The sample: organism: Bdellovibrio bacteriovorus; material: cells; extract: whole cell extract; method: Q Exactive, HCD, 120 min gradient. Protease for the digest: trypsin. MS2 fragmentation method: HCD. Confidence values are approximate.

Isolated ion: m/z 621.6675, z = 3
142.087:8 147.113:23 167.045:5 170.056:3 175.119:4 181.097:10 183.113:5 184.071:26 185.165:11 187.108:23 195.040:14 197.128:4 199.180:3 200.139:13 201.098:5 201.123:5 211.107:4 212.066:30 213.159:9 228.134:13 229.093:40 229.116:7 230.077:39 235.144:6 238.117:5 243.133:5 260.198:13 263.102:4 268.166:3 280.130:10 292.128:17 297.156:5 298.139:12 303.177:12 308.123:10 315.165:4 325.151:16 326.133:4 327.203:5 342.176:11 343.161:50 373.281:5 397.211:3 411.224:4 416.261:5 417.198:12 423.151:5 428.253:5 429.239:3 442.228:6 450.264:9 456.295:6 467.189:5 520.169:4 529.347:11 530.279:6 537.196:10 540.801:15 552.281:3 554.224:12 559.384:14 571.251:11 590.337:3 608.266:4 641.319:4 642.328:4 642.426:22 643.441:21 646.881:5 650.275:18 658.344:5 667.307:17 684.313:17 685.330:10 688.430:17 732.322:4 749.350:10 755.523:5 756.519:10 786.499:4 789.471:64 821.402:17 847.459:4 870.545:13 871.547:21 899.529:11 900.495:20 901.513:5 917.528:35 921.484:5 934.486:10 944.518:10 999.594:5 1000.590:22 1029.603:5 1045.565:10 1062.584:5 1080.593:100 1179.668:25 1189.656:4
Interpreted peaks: y1 +K at 147.113, y2 +I at 260.198, y3 +L at 373.281, y4 +K(cm) at 559.384, y5 +E at 688.430, y6 +T at 789.471, y7 +Q at 917.528, y8 +Y at 1080.593, y8²⁺ at 540.801, y9 +V at 1179.668, y9²⁺ at 590.337, y10²⁺ +L at 646.881, b2 +NN at 229.093, b3 +L at 342.176, b5 +DN at 571.251, y7-H2O at 899.529, y7-NH3 at 900.495, y7-H2O²⁺ at 450.264, y8-H2O at 1062.584, b2-NH3 at 212.066, b3-NH3 at 325.151, b5-NH3 at 554.224, b6-NH3 at 667.307, a2 at 201.098, int LV-CO at 185.165, int NL-CO at 200.139, int LV at 213.159, int NL at 228.134, int DN at 230.077, int YQ at 292.128, int NLV at 327.203, int NLD at 343.161, int TEK(cm) at 417.198, int DNLV at 442.228, int TEK(cm)L at 530.279
Call: NNLDNLVYQTEK(cm)LIK
ID confidence: more likely than not, 75%
Next best: something unlisted (less likely, 25%)